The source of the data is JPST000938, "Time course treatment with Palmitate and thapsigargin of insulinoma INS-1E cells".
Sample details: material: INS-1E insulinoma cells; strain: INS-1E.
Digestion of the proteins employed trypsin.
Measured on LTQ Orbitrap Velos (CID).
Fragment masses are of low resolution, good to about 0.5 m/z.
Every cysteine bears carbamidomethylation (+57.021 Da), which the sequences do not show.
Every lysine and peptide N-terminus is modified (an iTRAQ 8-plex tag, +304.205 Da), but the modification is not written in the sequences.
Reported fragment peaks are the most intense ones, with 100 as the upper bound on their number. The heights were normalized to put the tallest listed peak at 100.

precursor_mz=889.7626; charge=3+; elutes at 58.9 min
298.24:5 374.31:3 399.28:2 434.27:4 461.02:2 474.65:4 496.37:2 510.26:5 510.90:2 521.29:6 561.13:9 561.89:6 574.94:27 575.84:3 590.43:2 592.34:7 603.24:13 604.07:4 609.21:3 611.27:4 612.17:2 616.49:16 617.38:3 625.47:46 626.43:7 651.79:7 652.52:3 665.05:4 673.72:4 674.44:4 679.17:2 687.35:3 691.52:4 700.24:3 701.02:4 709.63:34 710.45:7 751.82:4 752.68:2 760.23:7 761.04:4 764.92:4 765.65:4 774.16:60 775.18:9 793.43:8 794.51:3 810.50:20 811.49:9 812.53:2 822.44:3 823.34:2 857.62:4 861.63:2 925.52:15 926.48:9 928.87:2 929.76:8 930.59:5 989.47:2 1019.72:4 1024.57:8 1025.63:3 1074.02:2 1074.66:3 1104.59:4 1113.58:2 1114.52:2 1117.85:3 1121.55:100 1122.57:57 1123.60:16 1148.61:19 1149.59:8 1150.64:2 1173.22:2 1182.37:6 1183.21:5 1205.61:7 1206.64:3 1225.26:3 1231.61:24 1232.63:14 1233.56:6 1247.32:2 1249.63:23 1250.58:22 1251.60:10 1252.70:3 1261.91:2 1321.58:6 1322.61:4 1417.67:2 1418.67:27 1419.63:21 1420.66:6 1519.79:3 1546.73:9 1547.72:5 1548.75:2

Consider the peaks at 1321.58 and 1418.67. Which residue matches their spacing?
The difference is 97.09, which corresponds to proline (P), residue mass 97.05.

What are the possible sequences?
* ERTPCAETPAEPVDW[Dioxidation]AFAQR - 90%

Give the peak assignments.
* 374.31 = y3
* 521.29 = y4
* 592.34 = y5
* 810.50 = y6
* 925.52 = y7
* 1024.57 = y8
* 1121.55 = y9
* 1321.58 = y11
* 1418.67 = y12
* 1519.79 = y13
* 434.27 = b1
* 590.43 = b2
* 691.52 = b3
* 510.26 = b6++
* 1148.61 = b7
* 574.94 = b7++
* 1249.63 = b8
* 625.47 = b8++
* 1417.67 = b10
* 1546.73 = b11
* 774.16 = b11++
* 822.44 = b12++
* 929.76 = b14++
* 1074.02 = b16++
* 793.43 = y6-NH3
* 1231.61 = b8-H2O
* 709.63 = b10++ or y12++
* 794.51 = y6-NH3 iso1
* 811.49 = y6 iso1
* 926.48 = y7 iso1
* 1025.63 = y8 iso1
* 1122.57 = y9 iso1
* 1149.59 = b7 iso1
* 1322.61 = y11 iso1
* 1419.63 = y12 iso1
* 1547.72 = b11 iso1

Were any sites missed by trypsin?
missed=1; after R2.

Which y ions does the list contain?
y3, y4, y5, y6, y7, y8, y9, y11, y12 and y13.

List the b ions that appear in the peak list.
b1, b2, b3, b6, b7, b8, b10, b11, b12, b14 and b16.